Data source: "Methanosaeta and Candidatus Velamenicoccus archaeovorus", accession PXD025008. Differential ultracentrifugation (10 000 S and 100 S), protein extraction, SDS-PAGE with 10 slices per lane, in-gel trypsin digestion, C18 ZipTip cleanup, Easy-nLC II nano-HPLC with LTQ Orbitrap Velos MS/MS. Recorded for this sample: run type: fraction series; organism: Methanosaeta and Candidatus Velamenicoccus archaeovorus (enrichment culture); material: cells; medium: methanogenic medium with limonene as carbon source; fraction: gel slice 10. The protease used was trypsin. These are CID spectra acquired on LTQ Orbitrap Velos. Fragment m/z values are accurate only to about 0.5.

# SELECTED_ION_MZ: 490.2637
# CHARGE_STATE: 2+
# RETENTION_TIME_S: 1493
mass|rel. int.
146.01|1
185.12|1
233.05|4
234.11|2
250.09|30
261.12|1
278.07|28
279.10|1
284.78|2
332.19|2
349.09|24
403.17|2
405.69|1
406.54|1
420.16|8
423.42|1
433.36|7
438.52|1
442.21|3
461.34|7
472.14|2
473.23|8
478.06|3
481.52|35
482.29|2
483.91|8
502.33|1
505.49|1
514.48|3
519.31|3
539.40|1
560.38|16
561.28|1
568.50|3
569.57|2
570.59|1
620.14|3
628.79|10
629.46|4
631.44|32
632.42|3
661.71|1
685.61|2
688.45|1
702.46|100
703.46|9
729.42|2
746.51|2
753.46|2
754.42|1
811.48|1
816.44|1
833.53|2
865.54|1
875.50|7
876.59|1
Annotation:
- 461.34: y4
- 560.38: y5 +V
- 631.44: y6 +A
- 702.46: y7 +A
- 433.36: y8(2+) +Y
- 278.07: b2 +NY
- 349.09: b3 +A
- 420.16: b4 +A
- 519.31: b5 +V
- 833.53: b8 +NLS
- 250.09: a2
- 481.52: p-H2O(2+)
- 561.28: y5 M+1
- 632.42: y6 M+1
- 703.46: y7 M+1
Sequence: NYAAVNLSK
ID confidence: very strong
Modified residues: none; Formula: C43H70N12O14; Calculated mass: 978.5134 Da; Share of listed intensity explained: 76%